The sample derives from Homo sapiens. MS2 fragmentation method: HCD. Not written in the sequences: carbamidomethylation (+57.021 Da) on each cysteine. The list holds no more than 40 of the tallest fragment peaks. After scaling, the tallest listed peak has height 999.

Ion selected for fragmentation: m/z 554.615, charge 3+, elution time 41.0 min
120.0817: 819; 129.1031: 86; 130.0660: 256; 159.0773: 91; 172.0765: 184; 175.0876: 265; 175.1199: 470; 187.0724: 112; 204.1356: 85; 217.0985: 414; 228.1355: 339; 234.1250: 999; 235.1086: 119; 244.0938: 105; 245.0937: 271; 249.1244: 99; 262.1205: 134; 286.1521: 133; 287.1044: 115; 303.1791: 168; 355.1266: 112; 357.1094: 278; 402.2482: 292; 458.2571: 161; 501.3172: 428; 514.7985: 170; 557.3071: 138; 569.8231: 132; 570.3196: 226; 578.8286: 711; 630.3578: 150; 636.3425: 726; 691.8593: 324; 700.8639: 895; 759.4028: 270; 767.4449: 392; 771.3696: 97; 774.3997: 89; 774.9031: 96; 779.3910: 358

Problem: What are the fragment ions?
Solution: a2 at 234.1250 | y11^2+ at 700.8639 | Imm-F at 120.0817 | y10^2+ at 636.3425 | y9^2+ at 578.8286 | y1 at 175.1199 | y4 at 501.3172 | VQ internal at 228.1355 | y11-H2O^2+ at 691.8593 | y3 at 402.2482 | b2-NH3 at 245.0937 | y6 at 759.4028 | y9-NH3^2+ at 570.3196 | y8^2+ at 514.7985 | y2 at 303.1791 | y7^2+ at 458.2571 | y5 at 630.3578 | b2 at 262.1205 | y2-NH3 at 286.1521 | y9-H2O^2+ at 569.8231 | DQ internal at 244.0938 | y12^2+ isotope at 774.9031 | y12^2+ at 774.3997

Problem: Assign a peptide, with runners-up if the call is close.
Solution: NFEDQLREEVVQR
Certainty: 99%

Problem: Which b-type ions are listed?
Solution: b2.